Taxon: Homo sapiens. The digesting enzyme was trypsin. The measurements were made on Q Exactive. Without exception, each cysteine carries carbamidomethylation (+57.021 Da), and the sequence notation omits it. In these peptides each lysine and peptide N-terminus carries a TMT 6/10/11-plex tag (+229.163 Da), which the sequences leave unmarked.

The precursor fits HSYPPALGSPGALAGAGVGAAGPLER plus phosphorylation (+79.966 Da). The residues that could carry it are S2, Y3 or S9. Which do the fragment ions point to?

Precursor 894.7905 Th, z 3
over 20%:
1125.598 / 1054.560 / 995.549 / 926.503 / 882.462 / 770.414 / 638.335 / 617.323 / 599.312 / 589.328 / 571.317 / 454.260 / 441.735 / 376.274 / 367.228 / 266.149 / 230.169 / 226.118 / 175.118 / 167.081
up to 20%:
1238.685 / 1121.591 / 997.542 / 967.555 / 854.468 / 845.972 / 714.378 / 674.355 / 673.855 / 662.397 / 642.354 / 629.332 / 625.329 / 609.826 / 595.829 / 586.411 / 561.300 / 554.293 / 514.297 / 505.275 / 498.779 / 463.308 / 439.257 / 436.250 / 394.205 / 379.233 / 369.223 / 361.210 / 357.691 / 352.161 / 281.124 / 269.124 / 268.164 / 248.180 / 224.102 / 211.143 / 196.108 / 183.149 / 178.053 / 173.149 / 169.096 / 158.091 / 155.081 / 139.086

S9, not Y3, is consistent with b3 at 617.323, b6 at 882.462 and b7 at 995.549. Take b2 at 454.260, b3 at 617.323 and b6 at 882.462: this evidence fits S9 and not S2. Modified at S9: HSYPPALGS[+79.9663]PGALAGAGVGAAGPLER.

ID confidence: high, 99%
Fragment matches: 175.118 (y1), 514.297 (y4), 571.317 (y5), 642.354 (y6), 770.414 (y8), 926.503 (y10), 997.542 (y11), 1054.560 (y12), 1125.598 (y13), 1238.685 (y14), 367.228 (b1), 454.260 (b2), 617.323 (b3), 714.378 (b4), 357.691 (b4 2+), 882.462 (b6), 441.735 (b6 2+), 995.549 (b7), 158.091 (y1-NH3), 554.293 (y5-NH3), 625.329 (y6-NH3), 436.250 (b2-H2O), 599.312 (b3-H2O), 1121.591 (b9-H3PO4), 561.300 (b9-H3PO4 2+), 609.826 (b10-H3PO4 2+), 638.335 (b11-H3PO4 2+), 673.855 (b12-H3PO4 2+), 589.328 (a3), 854.468 (a6), 967.555 (a7), 155.081 (int(PG)), 169.096 (int(PA)), 183.149 (int(PL-CO)), 211.143 (int(PL)), 226.118 (int(PGA)), 266.149 (int(PPA)), 268.164 (int(GPL)), 379.233 (int(PPAL)), 230.169 (tag ion), 674.355 (b12-H3PO4 2+ 13C)